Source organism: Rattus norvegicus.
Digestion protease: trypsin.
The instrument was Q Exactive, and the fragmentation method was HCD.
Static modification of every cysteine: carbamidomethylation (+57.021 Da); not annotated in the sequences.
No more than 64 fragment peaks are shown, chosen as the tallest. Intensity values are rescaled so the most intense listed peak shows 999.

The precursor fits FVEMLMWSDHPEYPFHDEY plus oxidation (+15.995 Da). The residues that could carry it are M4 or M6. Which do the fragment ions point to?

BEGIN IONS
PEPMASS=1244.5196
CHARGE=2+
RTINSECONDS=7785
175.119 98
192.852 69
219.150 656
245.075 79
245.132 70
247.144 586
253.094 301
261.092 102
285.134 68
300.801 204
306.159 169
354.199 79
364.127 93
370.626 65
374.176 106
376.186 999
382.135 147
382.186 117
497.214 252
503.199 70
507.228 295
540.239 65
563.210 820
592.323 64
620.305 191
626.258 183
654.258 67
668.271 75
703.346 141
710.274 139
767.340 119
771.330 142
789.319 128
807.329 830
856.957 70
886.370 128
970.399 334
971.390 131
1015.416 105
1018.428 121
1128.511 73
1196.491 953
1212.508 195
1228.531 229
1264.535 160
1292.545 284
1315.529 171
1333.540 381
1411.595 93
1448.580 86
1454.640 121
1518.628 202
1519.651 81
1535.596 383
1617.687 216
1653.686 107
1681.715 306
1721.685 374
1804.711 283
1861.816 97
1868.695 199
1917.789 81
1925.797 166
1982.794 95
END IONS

Looking at b4 at 507.228, b5 at 620.305 and y14 at 1868.695, the match is with M6, not with M4. Modified at M6: FVEMLM(ox)WSDHPEYPFHDEY.

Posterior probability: 0.99
Fragment assignments: 219.150 [a2] | 245.075 [internal DE] | 245.132 [internal ML] | 247.144 [b2] | 253.094 [internal DH] | 261.092 [internal EM] | 285.134 [internal FH] | 364.127 [internal HDE-H2O] | 374.176 [internal EML] | 376.186 [b3] | 382.135 [internal HDE] | 382.186 [internal PFH] | 497.214 [internal PFHD] | 507.228 [b4] | 563.210 [y4] | 620.305 [b5] | 626.258 [internal PFHDE] | 703.346 [b6-CH4SO] | 710.274 [y5] | 767.340 [b6] | 789.319 [y6-H2O] | 807.329 [y6] | 970.399 [y7] | 1196.491 [y9] | 1292.545 [b10] | 1315.529 [y10-H2O] | 1333.540 [y10] | 1448.580 [y11] | 1454.640 [b12-CH4SO] | 1518.628 [b12] | 1535.596 [y12] | 1681.715 [b13] | 1721.685 [y13] | 1804.711 [y14-CH4SO] | 1861.816 [b15-CH4SO] | 1868.695 [y14] | 1925.797 [b15]